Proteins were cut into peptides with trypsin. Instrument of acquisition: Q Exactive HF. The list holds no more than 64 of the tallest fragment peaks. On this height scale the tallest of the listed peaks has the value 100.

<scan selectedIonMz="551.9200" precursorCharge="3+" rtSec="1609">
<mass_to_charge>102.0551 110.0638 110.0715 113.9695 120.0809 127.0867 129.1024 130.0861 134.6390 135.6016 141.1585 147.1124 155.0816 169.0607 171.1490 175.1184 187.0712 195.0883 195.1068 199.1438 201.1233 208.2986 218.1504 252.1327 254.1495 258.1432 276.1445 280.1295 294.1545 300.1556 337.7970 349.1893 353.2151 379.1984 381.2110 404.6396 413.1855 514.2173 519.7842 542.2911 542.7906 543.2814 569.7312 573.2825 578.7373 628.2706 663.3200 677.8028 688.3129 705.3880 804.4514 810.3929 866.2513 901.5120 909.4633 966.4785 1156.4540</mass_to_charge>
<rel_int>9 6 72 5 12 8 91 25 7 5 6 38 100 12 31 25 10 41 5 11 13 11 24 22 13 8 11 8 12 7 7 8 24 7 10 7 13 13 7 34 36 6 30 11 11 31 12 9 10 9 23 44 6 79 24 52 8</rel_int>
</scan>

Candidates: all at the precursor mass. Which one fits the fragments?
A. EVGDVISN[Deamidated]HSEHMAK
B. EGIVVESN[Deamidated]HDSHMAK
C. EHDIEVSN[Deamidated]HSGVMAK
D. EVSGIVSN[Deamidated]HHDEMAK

Best fit: B
Matched b and y ions stand at 3 for A, 13 for B, 3 for C and 3 for D.

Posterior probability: 95%
Peak assignments: 102.0551 a1+; 110.0715 immonium H; 129.1024 y1-H2O+; 130.0861 y1-NH3+; 147.1124 y1+; 169.0607 b2-H2O+; 187.0712 b2+; 201.1233 y2-NH3+; 218.1504 y2+; 300.1556 b3+; 349.1893 y3+; 381.2110 b4-H2O+; 413.1855 y7++; 514.2173 y9++; 569.7312 y10-H2O++; 573.2825 y5+; 578.7373 y10++; 628.2706 y11++; 677.8028 y12++; 688.3129 y6+; 1156.4540 y10+